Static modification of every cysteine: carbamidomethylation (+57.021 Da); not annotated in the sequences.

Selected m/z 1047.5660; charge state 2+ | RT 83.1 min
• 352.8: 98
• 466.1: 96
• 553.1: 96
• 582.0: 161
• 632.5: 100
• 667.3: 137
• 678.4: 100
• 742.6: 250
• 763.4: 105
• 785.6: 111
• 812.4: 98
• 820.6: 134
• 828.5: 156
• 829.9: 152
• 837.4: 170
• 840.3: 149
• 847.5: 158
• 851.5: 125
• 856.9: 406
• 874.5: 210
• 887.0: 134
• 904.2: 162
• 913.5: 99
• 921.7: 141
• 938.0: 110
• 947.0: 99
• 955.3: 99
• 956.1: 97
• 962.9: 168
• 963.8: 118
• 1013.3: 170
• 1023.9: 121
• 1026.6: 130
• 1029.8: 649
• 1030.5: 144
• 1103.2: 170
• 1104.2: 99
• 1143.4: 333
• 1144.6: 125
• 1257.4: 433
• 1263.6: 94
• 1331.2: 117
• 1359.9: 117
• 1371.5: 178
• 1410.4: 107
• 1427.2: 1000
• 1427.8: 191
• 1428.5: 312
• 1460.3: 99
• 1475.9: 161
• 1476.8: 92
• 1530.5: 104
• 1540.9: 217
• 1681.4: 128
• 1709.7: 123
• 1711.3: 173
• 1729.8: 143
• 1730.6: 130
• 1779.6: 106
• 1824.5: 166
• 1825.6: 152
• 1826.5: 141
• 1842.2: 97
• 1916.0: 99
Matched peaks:
955.3: y8
1143.4: y10
1257.4: y11
1427.8: y13
1540.9: y14
667.3: b6
837.4: b8
1729.8: b16
820.6: b8-NH3
1144.6: y10 isotope
Candidate: AILQQLGLNSTCDDSILVK(+6.02)
Probability correct: 75%
Other possibilities: n/a

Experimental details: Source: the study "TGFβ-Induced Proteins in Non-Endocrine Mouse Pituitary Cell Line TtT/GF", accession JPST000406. Sampled organism(s): Mus musculus. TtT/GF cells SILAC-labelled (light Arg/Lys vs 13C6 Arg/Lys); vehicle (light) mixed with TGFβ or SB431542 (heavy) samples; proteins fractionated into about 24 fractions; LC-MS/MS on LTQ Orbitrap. Experimental condition: strain: TtT/GF; material: cultured cells; silac mix: vehicle (light) and SB431542 TGFβ receptor I inhibitor (heavy); fraction: fraction 3. The protease used was trypsin. Tandem mass spectra were obtained on LTQ Orbitrap. The fragment scans are low resolution (about ±0.5 m/z).